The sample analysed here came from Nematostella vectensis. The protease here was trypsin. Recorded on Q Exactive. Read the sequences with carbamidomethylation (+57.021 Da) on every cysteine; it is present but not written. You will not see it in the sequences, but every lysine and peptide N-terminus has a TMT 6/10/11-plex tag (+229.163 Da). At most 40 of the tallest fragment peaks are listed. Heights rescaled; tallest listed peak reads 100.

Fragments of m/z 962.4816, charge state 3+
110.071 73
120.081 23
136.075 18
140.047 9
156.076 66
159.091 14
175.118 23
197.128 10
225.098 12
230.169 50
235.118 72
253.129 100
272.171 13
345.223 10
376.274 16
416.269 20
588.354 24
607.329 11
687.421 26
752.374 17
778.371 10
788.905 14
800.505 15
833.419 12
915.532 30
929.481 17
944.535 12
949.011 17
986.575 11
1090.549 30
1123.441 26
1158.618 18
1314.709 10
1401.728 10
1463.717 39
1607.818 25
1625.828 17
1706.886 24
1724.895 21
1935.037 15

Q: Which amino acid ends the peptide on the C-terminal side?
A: Histidine, i.e. H.

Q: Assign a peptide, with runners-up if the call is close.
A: TTGVVLDAGDGVSHSVPIYEGFAMPH
P(correct): 0.99

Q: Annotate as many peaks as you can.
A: 110.071 (immonium H), 120.081 (immonium F), 136.075 (immonium Y), 156.076 (y1), 197.128 (internal VP), 225.098 (internal SH), 230.169 (cleaved tag), 235.118 (y2-18), 253.129 (y2), 588.354 (b4), 687.421 (b5), 800.505 (b6), 915.532 (b7), 986.575 (b8), 1158.618 (b10), 1314.709 (b12), 1401.728 (b13), 1607.818 (b15-18), 1625.828 (b15), 1706.886 (b16-18), 1724.895 (b16), 1935.037 (b18)

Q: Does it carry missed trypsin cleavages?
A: None present.

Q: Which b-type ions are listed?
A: b4, b5, b6, b7, b8, b10, b12, b13, b15, b16 and b18.

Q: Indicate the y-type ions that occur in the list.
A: y1 and y2.